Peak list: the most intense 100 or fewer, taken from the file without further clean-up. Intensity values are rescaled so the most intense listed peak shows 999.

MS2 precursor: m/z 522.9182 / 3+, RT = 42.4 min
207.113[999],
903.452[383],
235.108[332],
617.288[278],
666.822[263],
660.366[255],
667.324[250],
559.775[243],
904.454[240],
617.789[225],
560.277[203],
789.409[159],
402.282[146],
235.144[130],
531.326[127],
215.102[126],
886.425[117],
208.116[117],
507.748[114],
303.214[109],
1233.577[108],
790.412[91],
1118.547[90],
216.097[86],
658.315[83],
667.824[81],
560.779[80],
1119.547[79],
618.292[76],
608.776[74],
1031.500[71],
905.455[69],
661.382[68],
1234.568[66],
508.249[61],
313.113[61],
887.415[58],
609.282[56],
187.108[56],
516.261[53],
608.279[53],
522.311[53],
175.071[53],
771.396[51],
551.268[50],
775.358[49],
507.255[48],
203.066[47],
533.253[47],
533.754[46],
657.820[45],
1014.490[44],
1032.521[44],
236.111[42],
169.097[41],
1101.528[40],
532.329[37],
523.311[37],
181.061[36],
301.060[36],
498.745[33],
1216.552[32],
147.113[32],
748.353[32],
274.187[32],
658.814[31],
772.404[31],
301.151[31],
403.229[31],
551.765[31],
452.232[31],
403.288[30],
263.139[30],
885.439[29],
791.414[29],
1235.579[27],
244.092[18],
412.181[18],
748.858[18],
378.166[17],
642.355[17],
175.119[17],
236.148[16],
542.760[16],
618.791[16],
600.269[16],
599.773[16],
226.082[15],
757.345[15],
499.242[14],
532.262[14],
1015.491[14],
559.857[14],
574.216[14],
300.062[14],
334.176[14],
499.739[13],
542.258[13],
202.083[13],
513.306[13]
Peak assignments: 147.113 is y1 +K, 303.214 is y2 +R, 402.282 is y3 +V, 531.326 is y4 +E, 660.366 is y5 +E, 789.409 is y6 +E, 903.452 is y7 +N, 452.232 is y7²⁺, 516.261 is y8²⁺ +Q, 1118.547 is y9 +S, 559.775 is y9²⁺, 1233.577 is y10 +D, 617.288 is y10²⁺, 666.822 is y11²⁺ +V, 748.353 is y12²⁺ +Y, 499.242 is y12³⁺, 235.108 is b2 +AY, 334.176 is b3 +V, 642.355 is y5-H2O, 771.396 is y6-H2O, 885.439 is y7-H2O, 886.425 is y7-NH3, 1014.490 is y8-NH3, 507.255 is y8-H2O²⁺, 507.748 is y8-NH3²⁺, 1216.552 is y10-NH3, 608.279 is y10-H2O²⁺, 608.776 is y10-NH3²⁺, 657.820 is y11-H2O²⁺, 658.315 is y11-NH3²⁺, 207.113 is a2, 175.071 is int. DS-CO, 187.108 is int. VD-CO, 203.066 is int. DS, 215.102 is int. VD, 216.097 is int. SQ, 226.082 is int. NE-H2O, 235.144 is int. YV-CO, 244.092 is int. NE, 263.139 is int. YV, 378.166 is int. YVD, 208.116 is a2 isotope, 236.111 is b2 isotope, 236.148 is int. YV-CO isotope, 403.288 is y3 isotope, 508.249 is y8-NH3²⁺ isotope, 532.329 is y4 isotope, 560.277 is y9²⁺ isotope, 560.779 is y9²⁺ 2nd isotope, 609.282 is y10-NH3²⁺ isotope, 617.789 is y10²⁺ isotope, 618.292 is y10²⁺ 2nd isotope, 618.791 is y10²⁺ 3rd isotope, 658.814 is y11-NH3²⁺ isotope, 667.324 is y11²⁺ isotope, 667.824 is y11²⁺ 2nd isotope, 748.858 is y12²⁺ isotope, 772.404 is y6-H2O isotope, 790.412 is y6 isotope, 791.414 is y6 2nd isotope, 904.454 is y7 isotope, 905.455 is y7 2nd isotope, 1015.491 is y8-NH3 isotope, 1119.547 is y9 isotope
Ranking:
#1 AYVDSQNEEEVRK (confident)
Modified residues: none; Molecular formula: C65H103N19O26; Explained intensity: 85%; Cleavages seen: 12 of 12; Protein: Glutamine--tRNA ligase (glnS, A0A1Z3N9S1); Taxon: Bdellovibrio bacteriovorus

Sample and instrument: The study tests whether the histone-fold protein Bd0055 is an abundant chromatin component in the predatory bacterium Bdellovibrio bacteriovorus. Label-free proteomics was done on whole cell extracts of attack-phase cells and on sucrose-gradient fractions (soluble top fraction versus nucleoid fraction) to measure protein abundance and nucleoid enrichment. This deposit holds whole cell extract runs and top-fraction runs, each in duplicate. Sample details: organism: Bdellovibrio bacteriovorus; material: cells; extract: whole cell extract; method: Q Exactive, HCD, 120 min gradient. Digestion protease: trypsin. Fragmentation type: HCD.